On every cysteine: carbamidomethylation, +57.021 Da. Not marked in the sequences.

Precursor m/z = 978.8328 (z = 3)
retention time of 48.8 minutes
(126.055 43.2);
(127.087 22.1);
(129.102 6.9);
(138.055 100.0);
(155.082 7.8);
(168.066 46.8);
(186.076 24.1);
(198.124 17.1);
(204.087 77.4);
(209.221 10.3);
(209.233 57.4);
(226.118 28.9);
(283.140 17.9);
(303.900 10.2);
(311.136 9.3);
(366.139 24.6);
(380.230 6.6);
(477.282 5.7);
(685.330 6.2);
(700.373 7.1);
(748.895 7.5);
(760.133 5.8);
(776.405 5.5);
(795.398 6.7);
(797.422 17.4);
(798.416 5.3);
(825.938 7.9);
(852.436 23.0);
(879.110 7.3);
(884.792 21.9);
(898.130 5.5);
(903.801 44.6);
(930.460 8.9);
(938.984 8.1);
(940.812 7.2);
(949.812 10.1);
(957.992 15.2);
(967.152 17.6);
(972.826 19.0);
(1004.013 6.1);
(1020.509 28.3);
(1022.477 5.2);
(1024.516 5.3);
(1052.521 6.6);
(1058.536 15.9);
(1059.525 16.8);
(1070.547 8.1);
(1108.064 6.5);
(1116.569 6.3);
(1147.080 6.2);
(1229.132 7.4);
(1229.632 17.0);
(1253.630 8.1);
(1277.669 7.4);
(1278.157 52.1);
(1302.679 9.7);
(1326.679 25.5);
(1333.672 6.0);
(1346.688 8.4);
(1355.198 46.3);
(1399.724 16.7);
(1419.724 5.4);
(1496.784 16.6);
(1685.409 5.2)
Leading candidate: PQGPPPQGGNKPQ[Deamidated]GPPPPGKPQGPPPQGDK
Estimated confidence: tentative
Next best: PQGPPPQ[Deamidated]GGNKPQGPPPPGKPQGPPPQGDK (doubtful); PQGPPPQGGN[Deamidated]KPQGPPPPGKPQGPPPQGDK (doubtful)
Precursor neutral mass: 2933.477 Da
Marked peaks for the leading candidate:
m/z 795.398: y(8)
m/z 1020.509: y(10)
m/z 1302.679: y(13)
m/z 1399.724: y(14)
m/z 700.373: y(14)++
m/z 1496.784: y(15)
m/z 748.895: y(15)++
m/z 797.422: y(16)++
m/z 825.938: y(17)++
m/z 938.984: y(19)++
m/z 1229.632: y(25)++
m/z 1278.157: y(26)++
m/z 1326.679: y(27)++
m/z 884.792: y(27)+++
m/z 1355.198: y(28)++
m/z 903.801: y(28)+++
m/z 226.118: b(2)
m/z 283.140: b(3)
m/z 1058.536: b(11)
m/z 957.992: b(20)++
m/z 1070.547: b(22)++
m/z 129.102: y(1)-H2O
m/z 1108.064: y(23)-H2O++
m/z 1346.688: y(28)-NH3++
m/z 685.330: b(7)-NH3
m/z 198.124: a(2)
m/z 972.826: prec-H2O+++
m/z 380.230: internal PPGK
m/z 477.282: internal PPPGK

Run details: The sample was sourced from Homo sapiens. Sample conditions: material: stimulated saliva; extract: LysC and trypsin digest; method: nano-LC C18 reversed phase, Q Exactive HF, top12 DDA HCD. Proteins were proteolysed with trypsin. Fragmentation method: HCD.